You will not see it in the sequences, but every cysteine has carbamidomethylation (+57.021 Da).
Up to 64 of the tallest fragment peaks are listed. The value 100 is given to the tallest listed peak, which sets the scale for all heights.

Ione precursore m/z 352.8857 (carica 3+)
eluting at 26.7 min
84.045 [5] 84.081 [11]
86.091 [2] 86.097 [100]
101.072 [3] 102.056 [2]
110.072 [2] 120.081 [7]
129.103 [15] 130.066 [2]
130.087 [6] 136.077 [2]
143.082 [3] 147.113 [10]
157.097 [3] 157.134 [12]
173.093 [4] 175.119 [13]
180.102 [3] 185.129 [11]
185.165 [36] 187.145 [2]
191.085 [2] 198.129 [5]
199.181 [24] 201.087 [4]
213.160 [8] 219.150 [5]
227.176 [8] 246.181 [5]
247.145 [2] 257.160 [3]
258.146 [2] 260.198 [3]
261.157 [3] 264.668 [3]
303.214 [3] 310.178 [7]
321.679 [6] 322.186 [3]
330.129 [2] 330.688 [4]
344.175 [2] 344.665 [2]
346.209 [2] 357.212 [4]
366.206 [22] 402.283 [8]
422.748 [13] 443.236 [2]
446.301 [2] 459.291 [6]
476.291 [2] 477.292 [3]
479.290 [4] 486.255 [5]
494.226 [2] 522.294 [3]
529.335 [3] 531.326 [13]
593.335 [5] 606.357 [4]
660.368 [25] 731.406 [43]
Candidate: VLIAEEVKR (99%)
Calculated monoisotopic mass: 1055.6339 Da
Precursor error: +1.3 ppm
Explained intensity: 73%
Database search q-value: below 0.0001
Source protein: Titin (Ttn, A2ASS6)
Residues: 34791-34799
Taxon: Mus musculus
Order not fixed by the main ion series: none
Annotation: y1 +R 175.12, y2 +K 303.21, y3 +V 402.28, y4 +E 531.33, y5 +E 660.37, y5^2 330.69, y6 +A 731.41, y6^2 366.21, y7^2 +I 422.75, y8^2 +L 479.29, b2 +VL 213.16, y4-H2O^2 257.16, y5-H2O^2 321.68, a2 185.17, IA-CO internal 157.13, AE-CO internal 173.09, IA internal 185.13, LI-CO internal 199.18, AE internal 201.09, LI internal 227.18, AEE internal 330.13, EVK internal 357.21, EEVK internal 486.26, imm E-H2O 84.05, imm K-NH3 84.08, imm L/I 86.10, imm E 102.06

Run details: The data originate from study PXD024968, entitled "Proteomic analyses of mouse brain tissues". The sample comes from Mus musculus. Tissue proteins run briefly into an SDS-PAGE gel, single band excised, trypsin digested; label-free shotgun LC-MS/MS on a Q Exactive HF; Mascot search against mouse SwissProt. Protease used: trypsin. Fragmentation was carried out by HCD, with Q Exactive HF as the instrument.